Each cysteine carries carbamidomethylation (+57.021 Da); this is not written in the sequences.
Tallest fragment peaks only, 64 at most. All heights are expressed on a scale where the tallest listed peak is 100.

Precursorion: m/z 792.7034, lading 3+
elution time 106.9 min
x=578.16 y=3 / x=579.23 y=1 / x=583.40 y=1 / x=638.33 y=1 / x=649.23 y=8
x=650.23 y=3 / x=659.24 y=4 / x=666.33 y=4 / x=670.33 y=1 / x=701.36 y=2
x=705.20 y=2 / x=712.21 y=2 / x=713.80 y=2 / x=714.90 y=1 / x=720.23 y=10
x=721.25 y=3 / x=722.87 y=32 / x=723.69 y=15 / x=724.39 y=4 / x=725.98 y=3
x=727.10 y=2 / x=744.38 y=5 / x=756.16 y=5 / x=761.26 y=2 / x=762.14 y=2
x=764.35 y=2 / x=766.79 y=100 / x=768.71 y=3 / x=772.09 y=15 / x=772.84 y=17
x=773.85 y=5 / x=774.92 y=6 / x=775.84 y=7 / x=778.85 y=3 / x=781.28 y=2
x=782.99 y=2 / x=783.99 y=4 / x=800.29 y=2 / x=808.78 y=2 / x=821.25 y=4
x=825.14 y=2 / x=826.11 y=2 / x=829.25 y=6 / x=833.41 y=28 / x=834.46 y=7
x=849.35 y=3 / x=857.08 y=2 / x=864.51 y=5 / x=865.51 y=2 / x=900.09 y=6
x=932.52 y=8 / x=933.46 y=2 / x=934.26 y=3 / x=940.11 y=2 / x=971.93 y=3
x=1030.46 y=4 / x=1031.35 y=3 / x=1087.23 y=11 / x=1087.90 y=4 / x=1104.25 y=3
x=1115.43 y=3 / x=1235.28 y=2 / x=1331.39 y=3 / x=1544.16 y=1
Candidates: {"CDCFELDYNNLVIAANFLGK": "90%"}
Chemical formula: C105H158N26O33S2; Intensity explained: 39%; Bonds covered: 9 of 19; Precursor neutral mass: 2375.088 Da
Ion assignments: y5 (578.16); y5 isotope (579.23); y6 (649.23); y6 isotope (650.23); b10 2+ (666.33); y7 (720.23); y7 isotope (721.25); b11 2+ (722.87); b12 2+ (772.09); y8 (833.41); y8 isotope (834.46); b14 2+ (864.51); b15 2+ (900.09); y9 (932.52); y9 isotope (933.46); b17 2+ (1030.46); b18 2+ (1087.23); b19 2+ (1115.43); b10 (1331.39)

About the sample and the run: The sample was prepared from Pieris rapae rapae. Sample conditions: health: wild-caught adult male. Proteolysis: trypsin. The mass spectrometer used was Orbitrap Fusion Lumos, with CID as the fragmentation method. MS2 resolution: low (0.5 m/z tolerance).